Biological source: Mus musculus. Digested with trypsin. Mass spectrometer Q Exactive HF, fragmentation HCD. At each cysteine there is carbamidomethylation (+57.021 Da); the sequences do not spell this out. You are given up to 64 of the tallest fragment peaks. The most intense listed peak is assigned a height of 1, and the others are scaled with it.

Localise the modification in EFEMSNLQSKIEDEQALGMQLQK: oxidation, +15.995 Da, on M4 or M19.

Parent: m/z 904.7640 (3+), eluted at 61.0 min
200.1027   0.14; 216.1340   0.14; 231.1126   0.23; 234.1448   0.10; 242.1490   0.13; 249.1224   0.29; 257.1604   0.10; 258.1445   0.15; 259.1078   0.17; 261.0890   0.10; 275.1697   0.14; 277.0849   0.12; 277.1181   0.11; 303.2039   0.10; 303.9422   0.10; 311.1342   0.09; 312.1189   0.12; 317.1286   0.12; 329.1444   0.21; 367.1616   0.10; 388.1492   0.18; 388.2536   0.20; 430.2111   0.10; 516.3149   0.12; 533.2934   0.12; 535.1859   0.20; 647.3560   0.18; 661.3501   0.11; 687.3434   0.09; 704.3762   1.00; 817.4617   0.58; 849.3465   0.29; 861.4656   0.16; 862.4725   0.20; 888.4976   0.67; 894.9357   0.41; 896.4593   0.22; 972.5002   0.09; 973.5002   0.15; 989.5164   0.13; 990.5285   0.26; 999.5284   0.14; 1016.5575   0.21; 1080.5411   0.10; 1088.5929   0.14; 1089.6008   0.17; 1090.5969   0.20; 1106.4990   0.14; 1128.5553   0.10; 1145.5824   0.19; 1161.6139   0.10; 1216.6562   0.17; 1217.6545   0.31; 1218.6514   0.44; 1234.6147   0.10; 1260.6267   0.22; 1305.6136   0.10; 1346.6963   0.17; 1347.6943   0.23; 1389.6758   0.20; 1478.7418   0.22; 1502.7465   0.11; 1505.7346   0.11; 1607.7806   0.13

Looking at y6+ at 704.3762, y7+ at 817.4617 and y8+ at 888.4976, the match is with M4, not with M19. Localized to M4: EFEM[Oxidation]SNLQSKIEDEQALGMQLQK.

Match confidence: 0.99
Interpreted peaks:
internal QA: 200.10
internal SK: 216.13
internal LQ: 242.15
a2+: 249.12
y2-H2O+: 257.16
y2-NH3+: 258.14
b2-H2O+: 259.11
y2+: 275.17
internal EM[Oxidation]: 277.08
b2+: 277.12
internal EQA-H2O: 311.13
internal GMQ: 317.13
internal EQA: 329.14
b3-H2O+: 388.15
y3+: 388.25
internal LGMQ: 430.21
y4+: 516.31
b4-H2O+: 535.19
y5+: 647.36
y6-NH3+: 687.34
y6+: 704.38
y7+: 817.46
b7-H2O+: 849.35
y8+: 888.50
y9-NH3+: 999.53
y9+: 1016.56
y19++: 1080.54
y11+: 1260.63
b11-H2O+: 1305.61
y12+: 1389.68
y13+: 1502.75